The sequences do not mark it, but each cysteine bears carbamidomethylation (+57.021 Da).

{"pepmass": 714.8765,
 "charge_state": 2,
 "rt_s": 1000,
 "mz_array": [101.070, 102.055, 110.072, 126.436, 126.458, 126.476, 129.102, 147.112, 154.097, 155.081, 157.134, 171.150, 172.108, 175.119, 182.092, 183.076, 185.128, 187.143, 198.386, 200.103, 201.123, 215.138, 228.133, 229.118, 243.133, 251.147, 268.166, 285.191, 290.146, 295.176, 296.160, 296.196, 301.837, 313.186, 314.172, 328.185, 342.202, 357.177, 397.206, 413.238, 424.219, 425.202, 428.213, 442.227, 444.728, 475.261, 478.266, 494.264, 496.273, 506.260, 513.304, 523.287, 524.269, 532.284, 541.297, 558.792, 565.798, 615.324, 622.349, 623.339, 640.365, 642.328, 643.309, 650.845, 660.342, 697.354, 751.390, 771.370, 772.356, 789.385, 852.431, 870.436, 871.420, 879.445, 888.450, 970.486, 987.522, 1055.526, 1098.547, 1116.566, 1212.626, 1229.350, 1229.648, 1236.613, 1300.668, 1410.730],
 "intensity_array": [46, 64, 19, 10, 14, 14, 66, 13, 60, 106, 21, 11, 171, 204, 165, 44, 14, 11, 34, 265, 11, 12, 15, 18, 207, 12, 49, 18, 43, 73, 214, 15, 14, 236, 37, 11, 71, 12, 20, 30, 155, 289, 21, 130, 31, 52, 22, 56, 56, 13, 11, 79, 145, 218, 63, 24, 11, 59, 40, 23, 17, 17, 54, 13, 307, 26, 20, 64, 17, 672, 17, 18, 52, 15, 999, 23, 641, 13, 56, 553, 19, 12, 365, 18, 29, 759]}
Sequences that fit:
1. QALEVVEQGGKDR [99%]
PTMs: none | Formula: C59H101N19O22 | Theoretical neutral mass: 1427.7369 Da | Mass error: +1.1 ppm | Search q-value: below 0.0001 | Protein's organism: Sordaria macrospora | Neutral mass: 1427.738 Da | Order not shown by the fragments: G10-K11
Fragment ions: 101.070: a1, 102.055: immonium E, 157.134: internal AL-CO, 172.108: a2, 175.119: y1, 182.092: b2-H2O, 183.076: b2-NH3, 185.128: internal AL, 200.103: b2, 201.123: internal EV-CO, 215.138: internal LE-CO, 229.118: internal EV, 243.133: internal LE, 285.191: a3, 290.146: y2, 295.176: b3-H2O, 296.160: b3-NH3, 313.186: b3, 314.172: internal ALE, 328.185: internal EVV, 342.202: internal LEV, 357.177: internal VEQ, 413.238: internal ALEV, 424.219: b4-H2O, 425.202: b4-NH3, 442.227: b4, 444.728: y8^2, 475.261: y4, 494.264: y9^2, 513.304: a5, 523.287: b5-H2O, 524.269: b5-NH3, 532.284: y5, 541.297: b5, 615.324: y11^2, 622.349: b6-H2O, 623.339: b6-NH3, 640.365: b6, 642.328: y6-H2O, 643.309: y6-NH3, 650.845: y12^2, 660.342: y6, 771.370: y7-H2O, 772.356: y7-NH3, 789.385: y7, 870.436: y8-H2O, 871.420: y8-NH3, 888.450: y8, 970.486: y9-NH3, 987.522: y9, 1098.547: y10-H2O, 1116.566: y10, 1212.626: y11-NH3, 1229.648: y11, 1236.613: b12-H2O

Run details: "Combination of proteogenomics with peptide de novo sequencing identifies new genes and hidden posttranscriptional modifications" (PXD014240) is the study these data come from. Sample species: Sordaria macrospora. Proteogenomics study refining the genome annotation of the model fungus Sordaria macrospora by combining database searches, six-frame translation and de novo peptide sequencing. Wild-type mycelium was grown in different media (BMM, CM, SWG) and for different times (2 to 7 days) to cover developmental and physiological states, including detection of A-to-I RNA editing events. Conditions of this sample: strain: R19027 (wild type); genotype: wild type; genome: PRJNA391581; material: mycelium; time: 7 days; medium: BMM liquid medium; method: trypsin digestion, pH 8. Proteolysis was carried out with trypsin.